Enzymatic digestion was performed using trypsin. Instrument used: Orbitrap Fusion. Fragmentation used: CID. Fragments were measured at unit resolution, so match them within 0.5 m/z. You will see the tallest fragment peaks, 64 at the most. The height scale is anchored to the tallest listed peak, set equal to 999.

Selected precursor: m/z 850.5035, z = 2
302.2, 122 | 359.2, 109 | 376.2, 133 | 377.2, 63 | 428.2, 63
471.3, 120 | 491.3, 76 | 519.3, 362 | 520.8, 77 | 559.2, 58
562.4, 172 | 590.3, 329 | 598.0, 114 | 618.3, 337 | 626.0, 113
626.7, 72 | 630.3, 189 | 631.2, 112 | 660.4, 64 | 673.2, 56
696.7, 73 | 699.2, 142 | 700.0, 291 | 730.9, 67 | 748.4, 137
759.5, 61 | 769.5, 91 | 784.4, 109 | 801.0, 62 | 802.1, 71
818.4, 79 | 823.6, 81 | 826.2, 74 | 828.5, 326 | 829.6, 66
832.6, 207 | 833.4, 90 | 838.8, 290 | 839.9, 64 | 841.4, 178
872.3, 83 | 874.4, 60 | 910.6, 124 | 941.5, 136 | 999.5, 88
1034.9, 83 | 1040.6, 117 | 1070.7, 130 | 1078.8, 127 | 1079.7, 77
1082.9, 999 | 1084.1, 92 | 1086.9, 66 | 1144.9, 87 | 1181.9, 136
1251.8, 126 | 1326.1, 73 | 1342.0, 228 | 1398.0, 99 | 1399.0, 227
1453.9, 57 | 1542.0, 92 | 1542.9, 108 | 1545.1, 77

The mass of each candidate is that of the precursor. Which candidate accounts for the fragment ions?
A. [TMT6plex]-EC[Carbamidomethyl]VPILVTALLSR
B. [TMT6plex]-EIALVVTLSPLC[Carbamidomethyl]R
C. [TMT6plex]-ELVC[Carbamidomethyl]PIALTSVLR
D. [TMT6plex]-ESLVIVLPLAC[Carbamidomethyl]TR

A, that is, [TMT6plex]-EC[Carbamidomethyl]VPILVTALLSR. A count of matched b and y ions gives 14 for A, 2 for B, 6 for C and 3 for D.

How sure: confident
Assignments: [(359.2, "b1"), (471.3, "y4-NH3"), (491.3, "a2"), (519.3, "b2"), (559.2, "y5"), (590.3, "a3"), (618.3, "b3"), (660.4, "y6"), (759.5, "y7"), (828.5, "b5"), (829.6, "b5 isotope"), (841.4, "prec-H2O 2+"), (872.3, "y8"), (941.5, "b6"), (1040.6, "b7"), (1082.9, "y10"), (1084.1, "y10 isotope"), (1181.9, "y11"), (1342.0, "y12")]